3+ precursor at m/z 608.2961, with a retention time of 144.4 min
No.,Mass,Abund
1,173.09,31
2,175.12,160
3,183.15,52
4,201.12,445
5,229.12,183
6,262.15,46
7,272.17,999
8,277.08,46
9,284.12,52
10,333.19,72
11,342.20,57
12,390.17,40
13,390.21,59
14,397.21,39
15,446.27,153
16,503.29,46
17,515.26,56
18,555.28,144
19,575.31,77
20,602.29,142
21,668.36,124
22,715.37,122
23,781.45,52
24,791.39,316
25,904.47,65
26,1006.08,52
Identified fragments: 175.12 (y_1 +R), 262.15 (y_2 +S), 333.19 (y_3 +A), 446.27 (y_4 +L), 575.31 (y_5 +E), 791.39 (y_7 +SE), 904.47 (y_8 +L), 229.12 (b_2 +DL), 201.12 (a_2), 602.29 (precursor-18^3), 173.09 (internal TA), 277.08 (internal M(ox)E), 390.17 (internal LM(ox)E)
Likeliest peptide: DLETALM(ox)ELSEELASR, probability 99%
Modified residues: oxidation on M7 | Calculated mass: 1821.8666 Da | Precursor error: -0.1 ppm | Share of listed intensity explained: 49% | Bond coverage: 8 of 15 | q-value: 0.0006 | Species: Ruegeria pomeroyi | Observed mass: 1821.866 Da | Stretches of unproven order: D1-L2, E3-E8, S10-E11

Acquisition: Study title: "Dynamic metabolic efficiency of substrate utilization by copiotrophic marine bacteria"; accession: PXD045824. Species in the dataset: Alteromonas macleodii and Ruegeria pomeroyi DSS-3. Sample details: strain: DSS-3; material: cells; medium: acetate. The proteins underwent trypsin digestion. What were the spectra measured on? Orbitrap Fusion.